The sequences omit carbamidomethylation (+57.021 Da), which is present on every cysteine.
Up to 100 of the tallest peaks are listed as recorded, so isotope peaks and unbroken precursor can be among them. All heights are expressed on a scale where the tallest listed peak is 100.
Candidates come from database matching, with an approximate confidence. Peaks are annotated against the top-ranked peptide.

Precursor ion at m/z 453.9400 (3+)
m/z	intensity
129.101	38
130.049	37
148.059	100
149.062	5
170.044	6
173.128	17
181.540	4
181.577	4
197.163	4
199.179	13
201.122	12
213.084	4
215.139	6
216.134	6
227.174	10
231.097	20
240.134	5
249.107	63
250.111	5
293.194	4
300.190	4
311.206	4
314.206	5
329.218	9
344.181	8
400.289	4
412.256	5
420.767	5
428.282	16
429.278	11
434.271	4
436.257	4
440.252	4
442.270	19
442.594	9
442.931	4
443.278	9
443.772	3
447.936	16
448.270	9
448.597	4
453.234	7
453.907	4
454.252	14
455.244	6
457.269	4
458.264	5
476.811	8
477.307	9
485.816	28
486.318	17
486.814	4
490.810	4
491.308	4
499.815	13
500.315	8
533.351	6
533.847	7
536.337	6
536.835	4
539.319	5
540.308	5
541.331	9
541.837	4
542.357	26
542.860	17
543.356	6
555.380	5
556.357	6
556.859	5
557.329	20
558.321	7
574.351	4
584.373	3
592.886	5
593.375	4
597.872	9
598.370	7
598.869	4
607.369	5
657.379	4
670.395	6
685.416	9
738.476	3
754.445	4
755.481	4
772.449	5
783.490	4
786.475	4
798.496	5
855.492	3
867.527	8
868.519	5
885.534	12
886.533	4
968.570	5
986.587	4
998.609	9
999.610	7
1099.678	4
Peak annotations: 130.049 is y1-H2O | 148.059 is y1 | 149.062 is y1 isotope | 173.128 is int(SI-CO) | 199.179 is int(IL-CO) | 201.122 is int(SI) | 215.139 is int(LT) | 216.134 is b2 | 227.174 is int(IL) | 231.097 is y2-H2O | 249.107 is y2 | 250.111 is y2 isotope | 300.190 is int(SIV) | 311.206 is b3-H2O | 314.206 is int(SIL) | 329.218 is b3 | 344.181 is y3-H2O | 400.289 is a4 | 428.282 is b4 | 434.271 is b8-H2O++ | 447.936 is p-H2O+++ | 448.270 is p-H2O+++ isotope | 457.269 is y4-H2O | 458.264 is y8-NH3++ | 490.810 is b9-H2O++ | 491.308 is b9-H2O++ isotope | 499.815 is b9++ | 500.315 is b9++ isotope | 539.319 is b5-H2O | 540.308 is b5-NH3 | 556.357 is b10++ | 556.859 is b10++ isotope | 557.329 is b5 | 597.872 is b11-H2O++ | 598.370 is b11-H2O++ isotope | 598.869 is b11-H2O++ 2nd isotope | 657.379 is y6-H2O | 685.416 is b6 | 754.445 is b7-H2O | 772.449 is b7 | 786.475 is y7-NH3 | 867.527 is b8-H2O | 868.519 is b8-NH3 | 885.534 is b8 | 886.533 is b8 isotope | 998.609 is b9 | 999.610 is b9 isotope
Sequence: KSIVEKSILLTE [0.99]
Chemical formula: C61H110N14O20
Monoisotopic mass: 1358.8021 Da
Precursor mass error: -2.9 ppm
Explained intensity: 57%
Bond coverage: 10 of 11
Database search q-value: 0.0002
Protein match: Extracellular glycoprotein lacritin (LACRT, Q9GZZ8)
Protein's organism: Homo sapiens
Precursor neutral mass: 1358.798 Da

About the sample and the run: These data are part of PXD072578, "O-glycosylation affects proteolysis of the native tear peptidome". Sample species: Homo sapiens. Proteolytic digestion was not part of the sample preparation. Mass spectrometer: Orbitrap Eclipse. Fragmentation method: HCD.